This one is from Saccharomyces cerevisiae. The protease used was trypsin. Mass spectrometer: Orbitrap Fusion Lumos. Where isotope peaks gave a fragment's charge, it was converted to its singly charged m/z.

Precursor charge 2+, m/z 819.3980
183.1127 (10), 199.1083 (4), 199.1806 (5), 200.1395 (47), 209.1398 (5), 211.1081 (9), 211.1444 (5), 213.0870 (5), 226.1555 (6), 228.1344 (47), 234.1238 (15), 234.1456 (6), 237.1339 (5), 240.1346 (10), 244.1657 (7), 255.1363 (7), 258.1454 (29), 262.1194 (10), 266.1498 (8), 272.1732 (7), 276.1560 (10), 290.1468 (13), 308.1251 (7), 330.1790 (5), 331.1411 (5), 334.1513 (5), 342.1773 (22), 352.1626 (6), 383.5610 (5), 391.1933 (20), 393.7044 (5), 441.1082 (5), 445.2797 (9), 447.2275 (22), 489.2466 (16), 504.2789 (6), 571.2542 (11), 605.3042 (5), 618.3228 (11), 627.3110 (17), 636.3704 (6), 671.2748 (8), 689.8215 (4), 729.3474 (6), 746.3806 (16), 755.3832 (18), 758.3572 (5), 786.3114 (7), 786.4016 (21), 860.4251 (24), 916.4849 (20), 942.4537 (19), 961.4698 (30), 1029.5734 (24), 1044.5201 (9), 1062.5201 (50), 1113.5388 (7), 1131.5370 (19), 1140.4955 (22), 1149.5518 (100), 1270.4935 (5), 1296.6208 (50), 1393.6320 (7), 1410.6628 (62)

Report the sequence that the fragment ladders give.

The precursor is at m/z 819.3980, its charge is 2+, and its neutral mass is 1636.781 Da.

Series: y; read from: C-terminus; start: water plus a proton (19.018):
y2 290.1468: +271.1290 = possibly D + R
y3 391.1933: +101.0465 = T
y4 504.2789: +113.0856 = L/I
y5 618.3228: +114.0439 = N
y6 746.3806: +128.0578 = Q
y7 860.4251: +114.0445 = N
y8 961.4698: +101.0447 = T
y9 1062.5201: +101.0503 = T
y10 1149.5518: +87.0317 = S
y11 1296.6208: +147.0690 = F
y12 1410.6628: +114.0420 = N
The gap from the last y ion to the whole peptide (MH+) is 227.13, which corresponds to possibly A + R, or L/I + N, or Q + V

We read the b series from the N-terminus, starting from a proton (1.007):
b2 228.1344: +227.1271 = possibly A + R, or L/I + N, or Q + V
b3 342.1773: +114.0429 = N
b4 489.2466: +147.0693 = F

The steps fix (227.1271 Da)NFSTTNQNLT(271.1290 Da), where a mass stands for residues that they leave open. I and L are not distinguished.

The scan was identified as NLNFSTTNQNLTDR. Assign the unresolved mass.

- NL: calculated 227.127, observed 227.1271
- DR: calculated 271.128, observed 271.1290
Peptide mass: 1636.781 Da (calculated).

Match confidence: 0.99
Matched peaks:
a2	200.1395
b2-NH3	211.1081
b2	228.1344
int. NF-CO	234.1238
int. NF	262.1194
y2	290.1468
b3	342.1773
y3	391.1933
b4	489.2466
y4	504.2789
y5	618.3228
y6-NH3	729.3474
y6	746.3806
y7	860.4251
y8	961.4698
y9	1062.5201
y10-H2O	1131.5370
y10	1149.5518
y11	1296.6208
y12-NH3	1393.6320
y12	1410.6628